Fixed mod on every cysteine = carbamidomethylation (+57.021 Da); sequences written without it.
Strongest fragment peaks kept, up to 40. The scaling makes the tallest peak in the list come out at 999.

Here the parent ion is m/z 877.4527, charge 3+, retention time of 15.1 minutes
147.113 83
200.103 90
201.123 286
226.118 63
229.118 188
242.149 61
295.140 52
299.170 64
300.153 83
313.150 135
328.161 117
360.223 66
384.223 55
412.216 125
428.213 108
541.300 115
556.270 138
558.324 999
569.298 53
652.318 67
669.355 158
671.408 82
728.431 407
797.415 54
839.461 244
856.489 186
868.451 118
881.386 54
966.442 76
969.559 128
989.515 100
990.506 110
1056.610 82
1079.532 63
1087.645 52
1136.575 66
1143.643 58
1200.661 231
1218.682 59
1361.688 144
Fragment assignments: 147.113 (y1 +K) | 360.223 (y3 +NV) | 558.324 (y5 +PT) | 671.408 (y6 +L) | 728.431 (y7 +G) | 856.489 (y8 +Q) | 969.559 (y9 +I) | 1056.610 (y10 +S) | 1143.643 (y11 +S) | 1200.661 (y12 +G) | 229.118 (b2 +DI) | 300.153 (b3 +A) | 428.213 (b4 +Q) | 556.270 (b5 +Q) | 669.355 (b6 +L) | 797.415 (b7 +Q) | 868.451 (b8 +A) | 541.300 (y5-NH3) | 839.461 (y8-NH3) | 201.123 (a2) | 200.103 (int AQ) | 242.149 (int QL) | 295.140 (int PTN-H2O) | 299.170 (int IQG) | 313.150 (int PTN) | 328.161 (int AQQ) | 412.216 (int PTNV)
Candidates:
1. DIAQQLQATCTSLGSSIQGLPTNVK 99%
Modifications: only the fixed ones; Calculated mass: 2629.3381 Da; Explained intensity: 82%; Bond coverage: 17 of 24; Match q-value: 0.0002; Measured neutral mass: 2629.336 Da; Stretches of unproven order: D1-I2, T9-L13, P21-T22, N23-V24

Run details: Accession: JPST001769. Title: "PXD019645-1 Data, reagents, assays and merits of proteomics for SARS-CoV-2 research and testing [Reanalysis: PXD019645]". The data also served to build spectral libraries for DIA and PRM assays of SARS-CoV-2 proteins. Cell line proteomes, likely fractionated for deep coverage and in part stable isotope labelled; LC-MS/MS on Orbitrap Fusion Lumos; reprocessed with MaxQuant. The digest was prepared with trypsin. Recorded on Orbitrap Fusion Lumos.